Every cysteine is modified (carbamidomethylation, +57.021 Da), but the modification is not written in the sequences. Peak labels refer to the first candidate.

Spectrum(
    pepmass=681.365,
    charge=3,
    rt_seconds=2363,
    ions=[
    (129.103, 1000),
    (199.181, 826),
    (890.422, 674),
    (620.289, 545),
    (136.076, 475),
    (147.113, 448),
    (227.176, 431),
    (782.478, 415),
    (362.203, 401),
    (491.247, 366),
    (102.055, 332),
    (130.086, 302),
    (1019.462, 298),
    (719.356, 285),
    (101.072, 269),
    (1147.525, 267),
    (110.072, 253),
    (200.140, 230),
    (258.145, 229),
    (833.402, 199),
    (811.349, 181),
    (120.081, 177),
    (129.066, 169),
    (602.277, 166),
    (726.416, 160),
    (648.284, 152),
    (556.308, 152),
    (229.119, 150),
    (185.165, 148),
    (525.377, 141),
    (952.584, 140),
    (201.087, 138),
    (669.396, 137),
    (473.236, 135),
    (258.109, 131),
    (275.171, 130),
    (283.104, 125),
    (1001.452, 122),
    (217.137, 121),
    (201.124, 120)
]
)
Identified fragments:
147.113 y1
275.171 y2
362.203 y3
491.247 y4
620.289 y5
719.356 y6
833.402 y7
890.422 y8
1019.462 y9
1147.525 y11
227.176 b2
525.377 b5
782.478 b7
952.584 b9
129.103 y1-18
130.086 y1-17
258.145 y2-17
473.236 y4-18
602.277 y5-18
1001.452 y9-18
199.181 a2
129.066 int GA
200.140 int AK
201.087 int AE
201.124 int VE-28
229.119 int VE
258.109 int EQ
101.072 imm(Q)
102.055 imm(E)
Suggested sequence: LLAKVEQLGAEGNVEESQK
Confidence: 99%
Runners-up: none
PTMs: none
Formula: C87H148N24O32
Calculated mass: 2041.0691 Da
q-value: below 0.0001
Source protein: Putative RNA-binding protein Luc7-like 2 (Luc7l2, Q7TNC4)
Protein positions: 136-154
Organism: Mus musculus

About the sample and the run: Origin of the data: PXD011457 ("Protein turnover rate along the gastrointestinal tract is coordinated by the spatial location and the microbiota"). Origin (species): Mus musculus. Experimental condition: fraction: SAX fraction pH 3. Proteins were subjected to digestion with trypsin. Fragmentation: HCD.